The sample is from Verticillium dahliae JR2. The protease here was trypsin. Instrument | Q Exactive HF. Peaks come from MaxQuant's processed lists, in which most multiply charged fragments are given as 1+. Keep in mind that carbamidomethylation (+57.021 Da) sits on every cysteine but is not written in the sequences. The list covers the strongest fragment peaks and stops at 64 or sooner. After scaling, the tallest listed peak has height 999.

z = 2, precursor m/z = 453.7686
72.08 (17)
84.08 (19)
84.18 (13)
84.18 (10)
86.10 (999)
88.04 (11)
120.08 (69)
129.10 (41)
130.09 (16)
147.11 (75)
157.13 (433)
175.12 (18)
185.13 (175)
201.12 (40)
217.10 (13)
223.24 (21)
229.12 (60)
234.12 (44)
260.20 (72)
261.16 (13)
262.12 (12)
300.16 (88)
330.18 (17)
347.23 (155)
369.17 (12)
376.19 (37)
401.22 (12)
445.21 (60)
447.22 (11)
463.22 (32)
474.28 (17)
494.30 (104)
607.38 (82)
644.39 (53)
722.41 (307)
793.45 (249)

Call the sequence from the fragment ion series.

Neutral precursor mass: 905.523 Da, from m/z 453.7686 at charge 2+.

y ladder from the C-terminus, baseline water + proton = 19.018:
y1 147.11: +128.09 = K
y2 260.20: +113.09 = L/I
y3 347.23: +87.03 = S
y4 494.30: +147.07 = F
y5 607.38: +113.08 = L/I
y6 722.41: +115.03 = D
y7 793.45: +71.04 = A
How far from the last y ion to MH+? 113.08 = L/I

b ladder from the N-terminus, baseline proton = 1.007:
b2 185.13: +184.12 = a gap that fits A + L/I (order open)
b3 300.16: +115.03 = D

Record: peptide LADLFSLK, matched; mass 905.522 Da, calculated. Telling L from I takes more than these masses.

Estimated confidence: 99%
Peak annotations: Imm-K-NH3 at 84.08; Imm-L/I at 86.10; Imm-D at 88.04; Imm-F at 120.08; y1-H2O at 129.10; y1-NH3 at 130.09; y1 at 147.11; a2 at 157.13; b2 at 185.13; internal-SL at 201.12; internal-DL at 229.12; y2 at 260.20; internal-LF at 261.16; b3 at 300.16; y3 at 347.23; internal-DLF at 376.19; internal-ADLF at 447.22; internal-DLFS at 463.22; y4 at 494.30; y5 at 607.38; y6 at 722.41; y7 at 793.45